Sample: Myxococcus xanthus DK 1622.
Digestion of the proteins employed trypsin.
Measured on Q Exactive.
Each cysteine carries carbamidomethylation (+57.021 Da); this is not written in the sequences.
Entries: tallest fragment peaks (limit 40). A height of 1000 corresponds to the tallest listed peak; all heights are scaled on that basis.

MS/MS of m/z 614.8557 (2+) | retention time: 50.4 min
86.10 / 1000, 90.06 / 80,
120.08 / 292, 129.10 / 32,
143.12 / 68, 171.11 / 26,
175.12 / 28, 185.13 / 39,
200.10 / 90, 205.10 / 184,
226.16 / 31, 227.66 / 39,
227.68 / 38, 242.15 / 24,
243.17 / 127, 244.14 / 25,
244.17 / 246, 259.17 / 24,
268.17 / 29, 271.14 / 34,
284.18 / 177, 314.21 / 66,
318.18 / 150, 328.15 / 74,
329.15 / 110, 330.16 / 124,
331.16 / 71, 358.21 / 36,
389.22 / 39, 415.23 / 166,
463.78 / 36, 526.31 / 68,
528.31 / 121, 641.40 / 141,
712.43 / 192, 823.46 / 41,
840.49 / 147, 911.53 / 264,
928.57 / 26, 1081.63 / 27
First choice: FGIAQALLGNPK, 0.99
Theoretical neutral mass: 1227.6976 Da
Precursor mass error: -0.6 ppm
Matched intensity: 75%
Bonds covered: 10 of 11
Neutral mass: 1227.697 Da
Residues the ladder does not order: P11-K12
Peak labels:
86.10 → immonium L/I
120.08 → immonium F
911.53 → y9
244.17 → y2
712.43 → y7
205.10 → b2
415.23 → y4
318.18 → b3
840.49 → y8
641.40 → y6
528.31 → y5
200.10 → internal AQ
143.12 → internal GI-28
823.46 → y8-17
389.22 → b4
185.13 → internal IA
358.21 → y3
271.14 → internal AQA
129.10 → y1-18
226.16 → y2-18
1081.63 → y11
171.11 → internal GI
242.15 → internal GIA